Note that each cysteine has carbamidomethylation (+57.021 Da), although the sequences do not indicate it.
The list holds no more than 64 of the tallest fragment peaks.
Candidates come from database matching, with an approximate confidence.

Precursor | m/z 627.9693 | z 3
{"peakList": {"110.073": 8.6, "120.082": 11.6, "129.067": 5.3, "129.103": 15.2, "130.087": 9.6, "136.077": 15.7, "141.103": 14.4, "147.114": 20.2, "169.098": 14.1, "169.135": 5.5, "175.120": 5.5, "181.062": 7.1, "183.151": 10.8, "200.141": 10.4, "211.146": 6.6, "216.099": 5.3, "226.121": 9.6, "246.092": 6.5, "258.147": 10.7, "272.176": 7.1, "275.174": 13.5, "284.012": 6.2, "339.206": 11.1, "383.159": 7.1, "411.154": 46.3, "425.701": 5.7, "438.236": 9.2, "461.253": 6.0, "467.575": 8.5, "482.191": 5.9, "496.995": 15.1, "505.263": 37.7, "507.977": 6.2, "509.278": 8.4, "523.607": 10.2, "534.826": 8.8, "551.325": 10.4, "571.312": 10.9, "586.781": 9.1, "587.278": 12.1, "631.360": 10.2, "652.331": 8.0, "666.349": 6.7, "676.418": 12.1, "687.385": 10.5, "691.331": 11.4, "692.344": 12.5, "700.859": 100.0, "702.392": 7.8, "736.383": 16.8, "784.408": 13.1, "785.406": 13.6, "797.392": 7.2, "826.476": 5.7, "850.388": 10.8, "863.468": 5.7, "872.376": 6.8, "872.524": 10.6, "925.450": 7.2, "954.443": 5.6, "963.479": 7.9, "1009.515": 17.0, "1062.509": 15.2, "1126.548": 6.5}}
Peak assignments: 110.073: imm(H), 129.103: y1-H2O, 130.087: y1-NH3, 136.077: imm(Y), 141.103: int. PA-CO, 147.114: y1, 169.098: int. PA, 181.062: b2-H2O, 183.151: int. PL-CO, 211.146: int. PL, 258.147: y2-NH3, 275.174: y2, 339.206: int. PLQ, 383.159: a4, 411.154: b4, 438.236: y3, 482.191: b5, 523.607: y13+++, 551.325: y4, 586.781: y9-H2O++, 587.278: y9-NH3++, 652.331: y10++, 666.349: y5, 692.344: y11-NH3++, 700.859: y11++, 736.383: y12++, 797.392: y6, 925.450: y7, 1062.509: y8
Top hit: [Gln->pyro-Glu]-QSDPAPLQHQMDIYQK (0.99)
Formula: C82H124N22O27S
Monoisotopic mass: 1880.8727 Da
Explained intensity: 57%
Cleavages seen: 12 of 15
Protein: Transketolase (TKT, P29401)
Protein positions: 189-204
Measured neutral mass: 1880.886 Da

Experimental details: The biological material was derived from Homo sapiens. Note that fragmentation was by HCD.